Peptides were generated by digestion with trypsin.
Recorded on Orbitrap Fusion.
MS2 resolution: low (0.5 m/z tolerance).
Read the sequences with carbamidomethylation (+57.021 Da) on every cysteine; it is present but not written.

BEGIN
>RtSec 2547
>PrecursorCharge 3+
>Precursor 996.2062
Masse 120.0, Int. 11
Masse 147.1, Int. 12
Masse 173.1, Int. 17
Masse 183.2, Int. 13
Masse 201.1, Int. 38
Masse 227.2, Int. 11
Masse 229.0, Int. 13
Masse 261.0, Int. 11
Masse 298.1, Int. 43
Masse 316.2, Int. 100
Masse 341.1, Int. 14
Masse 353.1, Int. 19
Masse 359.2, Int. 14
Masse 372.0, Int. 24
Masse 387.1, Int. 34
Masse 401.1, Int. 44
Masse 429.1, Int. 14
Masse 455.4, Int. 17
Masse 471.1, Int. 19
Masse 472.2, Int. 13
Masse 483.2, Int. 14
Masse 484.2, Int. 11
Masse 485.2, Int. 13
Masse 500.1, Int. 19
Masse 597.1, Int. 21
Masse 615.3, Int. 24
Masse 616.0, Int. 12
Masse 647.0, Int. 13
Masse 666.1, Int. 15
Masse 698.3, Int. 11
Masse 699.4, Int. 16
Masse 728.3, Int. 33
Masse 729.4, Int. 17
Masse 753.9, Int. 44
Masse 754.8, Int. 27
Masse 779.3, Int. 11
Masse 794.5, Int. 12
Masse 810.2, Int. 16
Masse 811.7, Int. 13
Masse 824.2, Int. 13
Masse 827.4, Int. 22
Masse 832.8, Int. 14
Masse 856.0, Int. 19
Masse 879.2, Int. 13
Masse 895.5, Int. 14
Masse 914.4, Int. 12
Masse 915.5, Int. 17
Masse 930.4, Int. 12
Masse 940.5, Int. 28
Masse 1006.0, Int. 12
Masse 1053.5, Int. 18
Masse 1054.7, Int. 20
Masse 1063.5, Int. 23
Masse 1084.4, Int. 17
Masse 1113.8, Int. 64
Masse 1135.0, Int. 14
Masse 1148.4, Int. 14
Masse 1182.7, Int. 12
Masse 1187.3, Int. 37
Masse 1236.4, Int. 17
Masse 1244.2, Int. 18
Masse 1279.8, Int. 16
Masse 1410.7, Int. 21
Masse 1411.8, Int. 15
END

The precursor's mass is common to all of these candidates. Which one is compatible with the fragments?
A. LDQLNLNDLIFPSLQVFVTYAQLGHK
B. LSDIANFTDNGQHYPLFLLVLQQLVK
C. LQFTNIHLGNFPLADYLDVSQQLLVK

B: LSDIANFTDNGQHYPLFLLVLQQLVK.

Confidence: 99%
Assigned peaks: 120.0 -> imm(F) | 147.1 -> y1 | 173.1 -> a2 | 201.1 -> b2 | 229.0 -> y2-NH3 | 316.2 -> b3 | 341.1 -> y3-H2O | 359.2 -> y3 | 401.1 -> a4 | 429.1 -> b4 | 500.1 -> b5 | 615.3 -> y5 | 698.3 -> b13-H2O 2+ | 728.3 -> y6 | 729.4 -> y6 isotope | 827.4 -> y7 | 856.0 -> y14 2+ | 940.5 -> y8 | 1006.0 -> y17 2+ | 1053.5 -> y9 | 1063.5 -> y18 2+ or a10 | 1113.8 -> y19 2+ | 1148.4 -> b11 | 1182.7 -> y10-H2O | 1187.3 -> y20 2+ | 1244.2 -> y21 2+ | 1279.8 -> y22 2+ | 1410.7 -> y12 | 1411.8 -> y12 isotope